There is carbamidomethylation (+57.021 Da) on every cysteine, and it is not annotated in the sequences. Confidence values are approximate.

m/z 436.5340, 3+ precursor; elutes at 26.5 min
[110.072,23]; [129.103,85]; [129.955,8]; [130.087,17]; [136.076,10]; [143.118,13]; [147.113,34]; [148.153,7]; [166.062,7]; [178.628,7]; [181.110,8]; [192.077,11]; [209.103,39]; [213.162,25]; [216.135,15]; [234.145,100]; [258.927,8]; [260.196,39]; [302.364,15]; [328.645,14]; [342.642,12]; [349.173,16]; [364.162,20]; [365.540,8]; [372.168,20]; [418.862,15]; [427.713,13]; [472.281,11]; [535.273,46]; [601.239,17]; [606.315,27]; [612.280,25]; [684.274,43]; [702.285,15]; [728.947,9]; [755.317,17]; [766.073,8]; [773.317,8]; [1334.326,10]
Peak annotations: 147.113: y1 +K, 234.145: y2 +S, 349.173: y3 +D, 535.273: y5 +VS, 606.315: y6 +A, 209.103: b2 +AH, 372.168: b3 +Y, 601.239: b6 +GDG, 702.285: b7 +T, 773.317: b8 +A, 129.103: y1-H2O, 130.087: y1-NH3, 216.135: y2-H2O, 684.274: b7-H2O, 342.642: b7-H2O^2, 755.317: b8-H2O, 181.110: a2, 110.072: Imm-H, 136.076: Imm-Y
Match: AHYGDGTAVSDSK
Probability correct: 0.99
Theoretical neutral mass: 1306.5790 Da | Intensity explained: 67% | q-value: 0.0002 | Taxon: Saccharomyces cerevisiae

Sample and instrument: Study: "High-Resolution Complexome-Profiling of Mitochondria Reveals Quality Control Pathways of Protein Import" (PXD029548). Species sampled: Saccharomyces cerevisiae. Mitochondria (1 mg) isolated by differential centrifugation, solubilised in 1% digitonin, separated by blue native gradient PAGE, cryo-sliced (300 µm); slices digested and analysed by LC-MS/MS on an Orbitrap Exploris 480. Conditions of this sample: material: isolated mitochondria; extract: digitonin-solubilised protein complexes, blue native gel slice; fraction: gel slice 113. The digest was prepared with trypsin. The measurements were made on Orbitrap Exploris 480.